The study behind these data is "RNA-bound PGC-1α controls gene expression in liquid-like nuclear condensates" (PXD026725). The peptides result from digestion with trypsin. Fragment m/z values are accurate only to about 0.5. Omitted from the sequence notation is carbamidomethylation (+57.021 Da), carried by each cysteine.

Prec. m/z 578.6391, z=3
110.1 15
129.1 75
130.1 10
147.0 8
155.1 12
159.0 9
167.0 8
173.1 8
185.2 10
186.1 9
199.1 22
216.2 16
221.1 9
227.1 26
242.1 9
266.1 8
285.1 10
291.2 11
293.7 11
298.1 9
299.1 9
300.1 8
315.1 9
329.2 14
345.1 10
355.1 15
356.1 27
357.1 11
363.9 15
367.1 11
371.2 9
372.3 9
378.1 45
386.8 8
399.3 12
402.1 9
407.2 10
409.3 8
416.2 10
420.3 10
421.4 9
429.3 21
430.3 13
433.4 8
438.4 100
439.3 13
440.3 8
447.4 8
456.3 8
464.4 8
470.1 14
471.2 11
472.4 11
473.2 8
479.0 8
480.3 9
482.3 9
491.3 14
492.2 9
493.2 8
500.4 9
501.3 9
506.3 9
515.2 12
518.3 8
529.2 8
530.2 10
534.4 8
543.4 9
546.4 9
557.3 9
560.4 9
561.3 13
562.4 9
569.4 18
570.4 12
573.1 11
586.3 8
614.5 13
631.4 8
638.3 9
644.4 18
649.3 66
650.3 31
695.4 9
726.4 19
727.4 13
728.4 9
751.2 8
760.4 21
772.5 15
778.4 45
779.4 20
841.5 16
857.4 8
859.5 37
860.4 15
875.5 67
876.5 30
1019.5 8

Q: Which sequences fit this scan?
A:
* SKGKGGVTGSPEASISGSK	99%

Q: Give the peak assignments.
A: {"129.1": "y(1)-18", "216.2": "b(2)", "291.2": "y(3)", "378.1": "y(4)", "386.8": "b(9)^2+", "438.4": "y(9)^2+", "479.0": "b(11)^2+", "491.3": "y(5)", "534.4": "b(12)-18^2+", "543.4": "b(12)^2+", "561.3": "y(6)-17 or y(12)^2+", "586.3": "a(7)", "631.4": "y(7)-18", "649.3": "y(7)", "650.3": "y(7) isotope", "772.5": "b(9)", "778.4": "y(8)", "779.4": "y(8) isotope", "841.5": "b(10)-18", "859.5": "b(10)", "860.4": "b(10) isotope", "875.5": "y(9)", "876.5": "y(9) isotope", "1019.5": "y(11)"}